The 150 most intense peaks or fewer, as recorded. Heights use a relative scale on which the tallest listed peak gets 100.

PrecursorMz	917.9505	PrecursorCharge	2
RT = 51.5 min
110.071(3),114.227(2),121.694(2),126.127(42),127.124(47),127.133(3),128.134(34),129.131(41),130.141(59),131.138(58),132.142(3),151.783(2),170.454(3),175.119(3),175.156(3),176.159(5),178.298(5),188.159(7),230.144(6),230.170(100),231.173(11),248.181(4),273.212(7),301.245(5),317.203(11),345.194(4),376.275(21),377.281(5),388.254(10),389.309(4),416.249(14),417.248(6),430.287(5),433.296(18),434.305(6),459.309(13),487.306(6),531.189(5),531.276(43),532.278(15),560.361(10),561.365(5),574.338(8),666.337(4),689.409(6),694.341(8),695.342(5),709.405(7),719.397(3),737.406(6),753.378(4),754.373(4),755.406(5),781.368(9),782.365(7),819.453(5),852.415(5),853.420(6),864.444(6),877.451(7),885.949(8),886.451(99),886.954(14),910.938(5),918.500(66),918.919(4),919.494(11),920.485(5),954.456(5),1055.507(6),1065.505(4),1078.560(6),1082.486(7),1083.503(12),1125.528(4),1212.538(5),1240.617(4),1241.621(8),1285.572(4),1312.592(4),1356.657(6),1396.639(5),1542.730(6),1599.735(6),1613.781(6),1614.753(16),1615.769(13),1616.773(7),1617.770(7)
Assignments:
376.28: y_1 +K(tmt)
416.25: b_1 +(tmt)-W
531.28: b_2 +D
694.34: b_3 +Y
781.37: b_4 +S
852.42: b_5 +A
1082.49: b_7 +TE
1312.59: b_9 +ET
459.31: y_2-CH4SO
560.36: y_3-CH4SO
864.44: y_5-H2O
919.49: y_6-CH4SO
1240.62: y_9-CH4SO
388.25: a_1
666.34: a_3
753.38: a_4
885.95: prec-CH4SO(2+)
230.17: whole tag
126.13: reporter ion
127.12: reporter ion
127.13: reporter ion
128.13: reporter ion
129.13: reporter ion
130.14: reporter ion
131.14: reporter ion
132.14: reporter ion isotope
231.17: whole tag isotope
377.28: y_1 isotope
417.25: b_1 isotope
532.28: b_2 isotope
561.37: y_3-CH4SO isotope
695.34: b_3 isotope
782.37: b_4 isotope
Potential peptides:
#1 (tmt)-WDYSATEETM(ox)K(tmt) 0.99
Modifications: a TMT 6/10/11-plex tag on the N-terminus, oxidation on M10 and a TMT 6/10/11-plex tag on K11; Formula: C75[13C]8H125N15[15N]2O27S; Intensity explained: 56%; Bonds covered: 8 of 10; Taxon: Mus musculus; Neutral mass: 1833.886 Da

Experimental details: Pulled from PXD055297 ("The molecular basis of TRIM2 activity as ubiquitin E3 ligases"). Species in the dataset: Homo sapiens and Mus musculus. Sample conditions: method: TMT isobaric labelling, high pH reversed-phase fractionation, nanoLC-MS/MS DDA; fraction: fraction 10. Proteolysis was carried out with trypsin. Ions fragmented via HCD.